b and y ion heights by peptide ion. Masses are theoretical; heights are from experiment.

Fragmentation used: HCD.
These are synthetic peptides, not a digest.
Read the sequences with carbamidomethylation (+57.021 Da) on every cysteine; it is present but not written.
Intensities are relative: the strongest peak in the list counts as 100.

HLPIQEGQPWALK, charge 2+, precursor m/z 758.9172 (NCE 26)
147.113; 2 (y1) | 251.150; 100 (b2) | 260.197; 3 (y2) | 331.234; 2 (y3)
461.287; 2 (b4) | 593.804; 1 (b10^2) | 614.366; 10 (y5) | 629.322; 2 (b11^2)
633.846; 16 (y11^2) | 690.388; 8 (y12^2) | 718.388; 2 (b6) | 799.446; 4 (y7)
903.468; 6 (b8) | 928.489; 3 (y8) | 1056.547; 4 (y9) | 1169.631; 2 (y10)
1186.600; 1 (b10) | 1257.637; 2 (b11) | 1266.684; 96 (y11) | 1370.722; 2 (b12)
1379.768; 1 (y12)

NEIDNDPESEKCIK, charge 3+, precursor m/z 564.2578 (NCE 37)
147.113; 17 (y1) | 244.093; 39 (b2) | 260.197; 6 (y2) | 357.177; 7 (b3)
382.702; 5 (y6^2) | 420.228; 21 (y3) | 447.223; 4 (y7^2) | 495.750; 100 (y8^2)
548.323; 17 (y4) | 553.263; 13 (y9^2) | 610.285; 9 (y10^2) | 667.798; 20 (y11^2)
677.365; 7 (y5) | 724.340; 5 (y12^2) | 764.397; 32 (y6) | 893.440; 15 (y7)
990.492; 57 (y8) | 1105.519; 6 (y9) | 1219.562; 3 (y10) | 1334.589; 2 (y11)

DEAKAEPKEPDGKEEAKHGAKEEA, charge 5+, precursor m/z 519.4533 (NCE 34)
219.098; 2 (y2) | 245.077; 36 (b2) | 316.114; 6 (b3) | 357.181; 3 (y10^3)
371.180; 48 (y7^2) | 435.227; 5 (y8^2) | 442.893; 5 (y12^3) | 444.209; 4 (b4)
461.900; 100 (y13^3) | 470.746; 9 (y9^2) | 476.235; 3 (y4) | 499.743; 17 (b9^2)
500.243; 10 (y14^3) | 508.911; 3 (b14^3) | 515.246; 10 (b5) | 532.594; 23 (y15^3)
535.267; 7 (y10^2) | 547.272; 3 (y5) | 548.269; 4 (b10^2) | 575.608; 2 (y16^3)
599.789; 20 (y11^2) | 604.294; 14 (y6) | 605.783; 21 (b11^2) | 618.306; 7 (y17^3)
634.294; 2 (b12^2) | 644.289; 20 (b6) | 650.657; 8 (y18^3) | 692.347; 4 (y13^2)
717.350; 4 (y20^3) | 741.341; 6 (b7) | 749.860; 2 (y14^2) | 798.387; 6 (y15^2)
862.908; 1 (y16^2) | 869.436; 2 (b8) | 998.479; 1 (b9)

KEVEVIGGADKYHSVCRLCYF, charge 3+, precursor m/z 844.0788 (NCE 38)
166.086; 14 (y1) | 258.145; 32 (b2) | 329.150; 8 (y2) | 357.213; 30 (b3)
486.256; 14 (b4) | 489.180; 5 (y3) | 585.324; 16 (b5) | 621.281; 11 (y9^2)
698.408; 8 (b6) | 758.365; 11 (y5) | 766.860; 14 (y11^2) | 859.893; 5 (y13^2)
888.403; 5 (y14^2) | 916.914; 14 (y15^2) | 918.396; 35 (y6) | 973.456; 11 (y16^2)
998.515; 5 (b10) | 1017.464; 35 (y7) | 1087.511; 5 (y18^2) | 1104.496; 100 (y8)
1241.555; 65 (y9) | 1404.619; 19 (y10)

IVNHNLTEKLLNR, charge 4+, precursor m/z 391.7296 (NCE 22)
213.160; 5 (b2) | 258.169; 2 (y4^2) | 289.162; 3 (y2) | 322.216; 3 (y5^2)
386.737; 2 (y6^2) | 402.246; 9 (y3) | 413.239; 8 (y10^3) | 437.261; 9 (y7^2)
451.253; 75 (y11^3) | 484.276; 100 (y12^3) | 493.803; 3 (y8^2) | 515.330; 8 (y4)
525.291; 2 (b9^2) | 550.825; 7 (y9^2) | 578.305; 2 (b5) | 619.354; 9 (y10^2)
643.425; 2 (y5) | 676.376; 3 (y11^2)

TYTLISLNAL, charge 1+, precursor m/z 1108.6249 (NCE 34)
203.139; 1 (y2) | 265.118; 68 (b2) | 317.182; 4 (y3) | 366.166; 100 (b3)
479.250; 29 (b4) | 592.334; 7 (b5) | 679.366; 4 (b6) | 977.530; 3 (b9)

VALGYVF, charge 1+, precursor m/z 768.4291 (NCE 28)
166.086; 39 (y1) | 171.113; 8 (b2) | 265.155; 16 (y2) | 284.197; 9 (b3)
341.218; 18 (b4) | 428.218; 9 (y3) | 504.282; 100 (b5) | 598.324; 29 (y5)
603.350; 64 (b6)